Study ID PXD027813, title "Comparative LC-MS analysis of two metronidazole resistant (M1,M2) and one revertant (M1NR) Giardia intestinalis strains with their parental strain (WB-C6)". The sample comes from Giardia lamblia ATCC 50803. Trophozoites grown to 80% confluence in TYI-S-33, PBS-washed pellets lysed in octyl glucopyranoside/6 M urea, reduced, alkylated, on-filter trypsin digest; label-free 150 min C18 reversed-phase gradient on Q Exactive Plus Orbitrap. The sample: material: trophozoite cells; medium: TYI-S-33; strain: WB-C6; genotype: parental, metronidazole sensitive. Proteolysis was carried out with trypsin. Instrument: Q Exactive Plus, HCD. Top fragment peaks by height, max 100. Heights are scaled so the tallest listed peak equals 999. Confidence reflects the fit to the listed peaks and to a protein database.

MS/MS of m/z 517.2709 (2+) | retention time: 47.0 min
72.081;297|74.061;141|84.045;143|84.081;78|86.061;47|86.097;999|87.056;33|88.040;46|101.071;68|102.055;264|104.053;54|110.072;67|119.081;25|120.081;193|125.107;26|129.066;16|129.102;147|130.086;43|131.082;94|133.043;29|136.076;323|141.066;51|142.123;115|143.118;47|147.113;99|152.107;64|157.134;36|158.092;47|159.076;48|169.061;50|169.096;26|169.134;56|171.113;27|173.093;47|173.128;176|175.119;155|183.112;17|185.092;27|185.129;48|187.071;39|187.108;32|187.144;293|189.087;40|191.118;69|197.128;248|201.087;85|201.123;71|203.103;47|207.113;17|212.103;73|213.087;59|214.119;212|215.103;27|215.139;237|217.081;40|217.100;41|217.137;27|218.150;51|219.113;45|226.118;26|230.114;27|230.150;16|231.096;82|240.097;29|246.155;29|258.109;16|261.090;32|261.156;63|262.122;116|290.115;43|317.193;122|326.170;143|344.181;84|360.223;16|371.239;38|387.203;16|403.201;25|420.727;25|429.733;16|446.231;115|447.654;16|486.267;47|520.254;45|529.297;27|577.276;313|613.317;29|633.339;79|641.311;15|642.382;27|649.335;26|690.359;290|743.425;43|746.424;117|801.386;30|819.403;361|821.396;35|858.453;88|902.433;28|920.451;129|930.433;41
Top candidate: LTELMEAAR
Probability: 99%
Modifications: none | Formula: C43H76N12O15S | Calculated mass: 1032.5274 Da | Precursor error: -0.1 ppm | Stretches of unproven order: none
Ions assigned: y1 (175.119); y2 (246.155); y3 (317.193); y4 (446.231); y5 (577.276); y6 (690.359); y7 (819.403); y8 (920.451); b2 (215.139); b3 (344.181); y1-NH3 (158.092); y7-H2O (801.386); y8-H2O (902.433); b2-H2O (197.128); b3-H2O (326.170); a2 (187.144); int EA-CO (173.093); int EA (201.087); int TE-CO (203.103); int TE-H2O (213.087); int TE (231.096); int ME (261.090); immonium T (74.061); immonium E-H2O (84.045); immonium L/I (86.097); immonium E (102.055); immonium M (104.053)